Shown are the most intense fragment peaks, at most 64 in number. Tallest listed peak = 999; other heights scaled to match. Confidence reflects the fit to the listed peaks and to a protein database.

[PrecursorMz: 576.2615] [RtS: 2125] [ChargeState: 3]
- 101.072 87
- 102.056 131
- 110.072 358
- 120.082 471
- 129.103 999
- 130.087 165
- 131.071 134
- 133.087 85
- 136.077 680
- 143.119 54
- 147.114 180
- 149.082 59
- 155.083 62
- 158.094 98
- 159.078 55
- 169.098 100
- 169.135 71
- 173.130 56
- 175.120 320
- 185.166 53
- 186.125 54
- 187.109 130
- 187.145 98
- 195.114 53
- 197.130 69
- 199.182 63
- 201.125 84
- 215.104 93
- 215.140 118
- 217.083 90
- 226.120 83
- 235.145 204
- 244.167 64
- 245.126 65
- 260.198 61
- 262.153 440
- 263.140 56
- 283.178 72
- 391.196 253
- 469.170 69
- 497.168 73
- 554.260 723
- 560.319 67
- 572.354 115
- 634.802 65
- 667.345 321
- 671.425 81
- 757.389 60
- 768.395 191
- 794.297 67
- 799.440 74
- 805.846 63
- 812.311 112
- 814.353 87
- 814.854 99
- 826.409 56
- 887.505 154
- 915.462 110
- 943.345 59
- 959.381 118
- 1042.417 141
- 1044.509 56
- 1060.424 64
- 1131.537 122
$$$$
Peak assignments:
- immonium E, 102.056
- immonium H, 110.072
- immonium F, 120.082
- immonium Y, 136.077
- y1-NH3, 158.094
- y1, 175.120
- a2, 187.109
- int. TL-CO, 187.145
- int. TL-H2O, 197.130
- b2, 215.104
- int. TL, 215.140
- int. SE, 217.083
- y2-NH3, 245.126
- y2, 262.153
- y3, 391.196
- int. EN[Deamidated]HS, 469.170
- int. DEN[Deamidated]H, 497.168
- y4, 554.260
- y10²⁺, 634.802
- y5, 667.345
- y6, 768.395
- b7-H2O, 794.297
- y13-NH3²⁺, 805.846
- b7, 812.311
- y13²⁺, 814.353
- y13²⁺ iso1, 814.854
- y7, 915.462
- b8, 959.381
- b9-H2O, 1042.417
- y8, 1044.509
- b9, 1060.424
- y9, 1131.537
Sequences that fit:
  VDEN[Deamidated]HSEFTLYESR	95%
Mods: deamidation on N4
Mass error: +8.4 ppm
Share of listed intensity explained: 62%
Backbone bonds with an ion: 12 of 13
Protein's organism: Homo sapiens

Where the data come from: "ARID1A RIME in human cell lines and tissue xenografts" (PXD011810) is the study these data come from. The sample was prepared from Homo sapiens. DSG and formaldehyde double crosslinking, chromatin isolation, antibody immunoprecipitation with Protein A Dynabeads, on-bead trypsin digestion, C18 cleanup; non-quantitative runs on Q Exactive HF with data-dependent top-10 HCD MS2. Conditions of this sample: treatment: BRG1 immunoprecipitation; extract: chromatin-bound proteins (RIME); method: Q Exactive HF, data-dependent MS2, label-free. The peptides come from proteins digested with trypsin. Tandem mass spectra were obtained by HCD.